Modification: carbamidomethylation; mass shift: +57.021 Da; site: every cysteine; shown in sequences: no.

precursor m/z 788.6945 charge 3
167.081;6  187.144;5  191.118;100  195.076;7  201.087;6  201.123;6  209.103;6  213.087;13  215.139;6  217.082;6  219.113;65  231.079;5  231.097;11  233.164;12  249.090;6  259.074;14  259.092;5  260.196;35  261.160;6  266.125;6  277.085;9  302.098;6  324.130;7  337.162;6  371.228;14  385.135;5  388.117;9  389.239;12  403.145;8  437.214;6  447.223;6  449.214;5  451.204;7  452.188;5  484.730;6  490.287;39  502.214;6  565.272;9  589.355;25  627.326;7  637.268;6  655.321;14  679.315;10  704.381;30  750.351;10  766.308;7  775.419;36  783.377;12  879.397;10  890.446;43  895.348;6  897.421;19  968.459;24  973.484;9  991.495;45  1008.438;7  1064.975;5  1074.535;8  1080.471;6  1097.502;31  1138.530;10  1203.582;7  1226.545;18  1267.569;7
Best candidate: AFLDAHQNAEEM[+15.9949]TDADVTELK (confidence 99%)
Modifications: oxidation on M12 | Calculated mass: 2363.0587 Da | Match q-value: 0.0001 | Organism: Roseburia intestinalis
Marked peaks:
167.081;6 [?]  187.144;5 [?]  191.118;100 [a2]  195.076;7 [?]  201.087;6 [internal AE]  201.123;6 [internal VT]  209.103;6 [internal AH]  213.087;13 [internal TE-H2O]  215.139;6 [?]  217.082;6 [internal TD]  219.113;65 [b2]  231.079;5 [internal M[+15.9949]T-H2O]  231.097;11 [internal TE]  233.164;12 [internal FL-CO]  249.090;6 [internal M[+15.9949]T]  259.074;14 [internal EM[+15.9949]-H2O]  259.092;5 [internal EE]  260.196;35 [y2]  261.160;6 [internal FL]  266.125;6 [internal HQ]  277.085;9 [internal EM[+15.9949]]  302.098;6 [internal DAD]  324.130;7 [internal DAH]  337.162;6 [internal AHQ]  371.228;14 [y3-H2O]  385.135;5 [?]  388.117;9 [?]  389.239;12 [y3]  403.145;8 [internal TDAD]  437.214;6 [y8-NH3^2]  447.223;6 [b4]  449.214;5 [b8^2]  451.204;7 [internal AHQN]  452.188;5 [internal DAHQ]  484.730;6 [b9^2]  490.287;39 [y4]  502.214;6 [?]  565.272;9 [?]  589.355;25 [y5]  627.326;7 [a6]  637.268;6 [?]  655.321;14 [b6]  679.315;10 [?]  704.381;30 [y6]  750.351;10 [?]  766.308;7 [?]  775.419;36 [y7]  783.377;12 [b7]  879.397;10 [?]  890.446;43 [y8]  895.348;6 [?]  897.421;19 [b8]  968.459;24 [b9]  973.484;9 [y9-H2O]  991.495;45 [y9]  1008.438;7 [?]  1064.975;5 [y19-NH3^2]  1074.535;8 [y10-CH4SO]  1080.471;6 [b10-NH3]  1097.502;31 [b10]  1138.530;10 [y10]  1203.582;7 [?]  1226.545;18 [b11]  1267.569;7 [y11]

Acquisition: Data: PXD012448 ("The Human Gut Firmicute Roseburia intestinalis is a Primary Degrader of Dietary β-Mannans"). Organism(s): Roseburia intestinalis L1-82. The study asks how the gut Firmicute Roseburia intestinalis degrades dietary β-mannans. Cultures grown on YCFA with glucose or acetylated galactoglucomannan (AcGGM) as sole carbon source were compared by label-free proteomics of gel-fractionated proteins. Mid-exponential cultures; bead-beating lysis, TCA precipitation, SDS-PAGE cut into five slices, in-gel tryptic digestion, C18 ZipTip desalting; nanoLC-MS/MS on Q Exactive; MaxQuant label-free quantification. Experimental condition: strain: L1-82; genome: PRJNA30005; medium: YCFA with 0.5% glucose; time: mid-exponential phase. Proteins were cut into peptides with trypsin. Data were collected with HCD fragmentation on Q Exactive.